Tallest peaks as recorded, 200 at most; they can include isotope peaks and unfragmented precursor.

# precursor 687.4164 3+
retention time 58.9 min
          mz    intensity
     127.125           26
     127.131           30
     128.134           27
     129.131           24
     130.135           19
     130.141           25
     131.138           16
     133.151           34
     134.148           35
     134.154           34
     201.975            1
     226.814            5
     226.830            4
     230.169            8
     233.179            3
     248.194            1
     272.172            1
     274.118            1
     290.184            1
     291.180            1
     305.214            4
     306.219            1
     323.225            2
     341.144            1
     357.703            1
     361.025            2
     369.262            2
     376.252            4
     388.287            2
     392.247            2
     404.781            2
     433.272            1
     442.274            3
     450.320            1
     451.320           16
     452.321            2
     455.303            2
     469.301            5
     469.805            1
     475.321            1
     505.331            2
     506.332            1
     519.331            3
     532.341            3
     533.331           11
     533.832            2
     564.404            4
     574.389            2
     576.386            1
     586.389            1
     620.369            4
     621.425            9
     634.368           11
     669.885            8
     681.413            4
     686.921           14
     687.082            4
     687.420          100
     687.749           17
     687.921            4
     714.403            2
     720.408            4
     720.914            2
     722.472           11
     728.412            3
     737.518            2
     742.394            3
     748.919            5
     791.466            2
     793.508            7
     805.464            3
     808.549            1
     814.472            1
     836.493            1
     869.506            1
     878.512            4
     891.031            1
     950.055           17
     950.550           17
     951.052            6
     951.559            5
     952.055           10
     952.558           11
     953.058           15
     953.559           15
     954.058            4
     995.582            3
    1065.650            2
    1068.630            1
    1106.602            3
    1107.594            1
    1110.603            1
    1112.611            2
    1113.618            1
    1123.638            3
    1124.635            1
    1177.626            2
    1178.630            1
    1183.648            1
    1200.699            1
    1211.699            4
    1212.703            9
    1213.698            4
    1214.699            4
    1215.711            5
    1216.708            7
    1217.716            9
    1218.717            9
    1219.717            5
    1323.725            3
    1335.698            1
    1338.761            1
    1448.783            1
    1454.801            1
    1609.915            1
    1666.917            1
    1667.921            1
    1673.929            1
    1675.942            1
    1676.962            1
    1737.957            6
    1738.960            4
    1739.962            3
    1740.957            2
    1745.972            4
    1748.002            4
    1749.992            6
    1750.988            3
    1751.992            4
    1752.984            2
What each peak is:
m/z 127.125: reporter ion
m/z 127.131: reporter ion
m/z 128.134: reporter ion
m/z 129.131: reporter ion
m/z 130.135: reporter ion
m/z 130.141: reporter ion
m/z 131.138: reporter ion
m/z 133.151: reporter ion
m/z 134.148: reporter ion
m/z 134.154: reporter ion
m/z 305.214: whole tag
m/z 306.219: whole tag+i
m/z 369.262: b_1²⁺
m/z 404.781: b_2²⁺
m/z 451.320: y_1
m/z 452.321: y_1+i
m/z 469.301: b_3²⁺
m/z 469.805: b_3²⁺+i
m/z 533.331: b_4²⁺
m/z 533.832: b_4²⁺+i
m/z 564.404: y_2
m/z 621.425: y_3
m/z 634.368: b_5²⁺
m/z 669.885: b_6²⁺
m/z 681.413: precursor-H2O³⁺
m/z 687.420: precursor³⁺
m/z 687.749: precursor³⁺+i
m/z 720.408: b_7²⁺
m/z 720.914: b_7²⁺+i
m/z 722.472: y_4
m/z 737.518: b_1
m/z 748.919: b_8²⁺
m/z 793.508: y_5
m/z 805.464: b_9²⁺
m/z 808.549: b_2
m/z 995.582: y_6
m/z 1065.650: b_4
m/z 1106.602: y_7-NH3
m/z 1123.638: y_7
m/z 1124.635: y_7+i
m/z 1323.725: y_9
m/z 1338.761: b_6
m/z 1609.915: b_9
Best candidate: [TMTpro]-K[TMTpro]AEQW[Oxidation]ATGLK[TMTpro] (0.90)
Formula: C75[13C]21H157N17[15N]6O25
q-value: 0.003
Precursor neutral mass: 2059.227 Da

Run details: For digestion, trypsin was used. Recorded on Orbitrap Fusion Lumos.